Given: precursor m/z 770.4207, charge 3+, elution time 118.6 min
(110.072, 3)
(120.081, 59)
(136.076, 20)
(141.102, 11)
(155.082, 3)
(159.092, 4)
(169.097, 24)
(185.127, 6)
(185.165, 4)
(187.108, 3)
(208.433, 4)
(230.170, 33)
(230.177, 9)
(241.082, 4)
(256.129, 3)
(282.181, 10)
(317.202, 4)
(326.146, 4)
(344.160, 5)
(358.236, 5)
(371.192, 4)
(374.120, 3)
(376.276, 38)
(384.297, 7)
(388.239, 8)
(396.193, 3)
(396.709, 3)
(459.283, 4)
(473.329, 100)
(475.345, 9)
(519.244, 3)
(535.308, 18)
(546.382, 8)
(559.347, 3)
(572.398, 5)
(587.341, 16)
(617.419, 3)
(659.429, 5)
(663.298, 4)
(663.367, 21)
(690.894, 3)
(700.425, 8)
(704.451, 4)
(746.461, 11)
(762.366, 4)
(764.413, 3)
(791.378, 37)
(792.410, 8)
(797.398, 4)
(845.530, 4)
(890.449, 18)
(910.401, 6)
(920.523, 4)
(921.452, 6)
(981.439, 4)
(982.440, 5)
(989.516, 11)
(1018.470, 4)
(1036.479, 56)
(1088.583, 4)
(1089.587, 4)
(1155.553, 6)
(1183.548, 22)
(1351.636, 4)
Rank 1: [+229.1629]-SAFQEEDFPALVSSVPK[+229.1629]
Confidence: 99%
Also possible: none close
Elemental formula: C100[13C]8H167N21[15N]2O32
Calculated monoisotopic mass: 2308.2357 Da
Error: +2.0 ppm
Bond coverage: 15 of 16
Source protein: E3 ubiquitin-protein ligase ZNF598 (ZNF598, Q86UK7)
Protein positions: 479-495
Species: Homo sapiens
Precursor neutral mass: 2308.240 Da
Residues the ladder does not order: P9-A10
Marked peaks:
- imm F, 120.081
- internal-PA-CO, 141.102
- internal-PA, 169.097
- internal-AL, 185.127
- internal-VS, 187.108
- cleaved tag, 230.170
- internal-PAL, 282.181
- b1+, 317.202
- internal-SSVP, 371.192
- internal-EED, 374.120
- y1+, 376.276
- b2+, 388.239
- y2+, 473.329
- b3+, 535.308
- y3+, 572.398
- y4+, 659.429
- b4+, 663.367
- y5+, 746.461
- parent-H2O+++, 764.413
- b5+, 792.410
- y6+, 845.530
- b6+, 921.452
- b7-H2O+, 1018.470
- b7+, 1036.479
- a8+, 1155.553
- b8+, 1183.548
- b10+, 1351.636

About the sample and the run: Derived from Homo sapiens. The enzyme used for digestion was trypsin. Mass spectrometer: Q Exactive HF. Fragmentation method: HCD.